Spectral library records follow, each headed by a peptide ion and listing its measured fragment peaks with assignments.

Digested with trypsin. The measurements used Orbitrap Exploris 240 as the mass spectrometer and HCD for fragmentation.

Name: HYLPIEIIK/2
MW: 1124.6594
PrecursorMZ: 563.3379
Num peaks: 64
101.071 7
102.055 13 immonium E
104.053 8
110.071 100 immonium H
120.081 23
129.102 29 y1-H2O
130.065 9
130.086 17 y1-NH3
132.081 4
136.076 21 immonium Y
138.066 5
143.118 26
147.113 35 y1
158.093 6
159.092 31
170.060 6
171.113 6
171.149 5
175.119 25
183.149 6 int(LP-CO)
185.165 18
186.124 12
197.129 5
199.181 4
201.124 5
211.145 5 int(LP)
213.160 5
233.165 6
249.160 5
251.151 4
258.161 5
260.198 17 y2
261.160 5
273.135 34 a2
286.153 4
301.130 41 b2
340.187 14 int(PIE)
373.281 5 y3
396.204 30 b3-H2O
414.214 21 b3
453.271 23 int(LPIE)
502.324 6 y4
538.361 5
549.219 6
566.355 14 int(PIEII)
592.284 5
624.352 9 b5
629.298 5
685.326 5
693.335 9
693.821 4
694.322 6
712.461 35 y6
729.417 4
734.331 6
737.330 6
737.827 7
753.394 38 b6
757.843 5
758.347 11
825.544 30 y7
866.478 23 b7
911.507 5
988.609 18 y8
Certainty: high